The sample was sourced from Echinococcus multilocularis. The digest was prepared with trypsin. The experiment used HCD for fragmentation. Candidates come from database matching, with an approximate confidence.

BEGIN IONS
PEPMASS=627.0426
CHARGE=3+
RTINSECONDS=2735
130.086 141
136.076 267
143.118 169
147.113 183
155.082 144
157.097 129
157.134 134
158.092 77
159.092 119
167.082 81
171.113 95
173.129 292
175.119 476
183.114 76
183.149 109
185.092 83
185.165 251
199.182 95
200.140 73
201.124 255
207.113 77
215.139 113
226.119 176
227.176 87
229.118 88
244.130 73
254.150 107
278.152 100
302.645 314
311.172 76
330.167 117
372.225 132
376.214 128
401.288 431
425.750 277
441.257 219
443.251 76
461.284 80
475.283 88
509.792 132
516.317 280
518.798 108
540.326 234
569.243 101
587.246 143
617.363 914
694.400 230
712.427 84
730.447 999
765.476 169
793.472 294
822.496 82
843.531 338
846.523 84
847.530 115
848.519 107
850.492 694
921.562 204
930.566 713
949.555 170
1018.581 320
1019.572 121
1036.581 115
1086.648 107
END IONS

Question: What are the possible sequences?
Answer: GLNRVPGVGVSLLTDLIR
Posterior probability: 99%
Not ruled out: none close

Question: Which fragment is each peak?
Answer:
ion	m/z
a2	143.118
internal PG	155.082
internal GV	157.097
y1-17	158.092
b2	171.113
internal SL-28	173.129
y1	175.119
internal SL-18	183.114
internal LL-28	199.182
internal SL	201.124
internal LT	215.139
internal GVS-18	226.119
internal LL	227.176
internal DL	229.118
internal GVS	244.130
internal VPG	254.150
internal PGVG	311.172
internal LTD	330.167
y3	401.288
b9^2	425.750
b4	441.257
internal LLTD	443.251
b10^2	475.283
b11-18^2	509.792
y4	516.317
b11^2	518.798
b5	540.326
y5	617.363
b7	694.400
y6	730.447
a8	765.476
b8	793.472
a9	822.496
y7	843.531
b9	850.492
a10	921.562
y8	930.566
b10	949.555
b11-18	1018.581
b11-17	1019.572
y10	1086.648

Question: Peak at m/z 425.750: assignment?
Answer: The ion b9^2 accounts for m/z 425.750: the first 9 residues (GLNRVPGVG), charge 2+.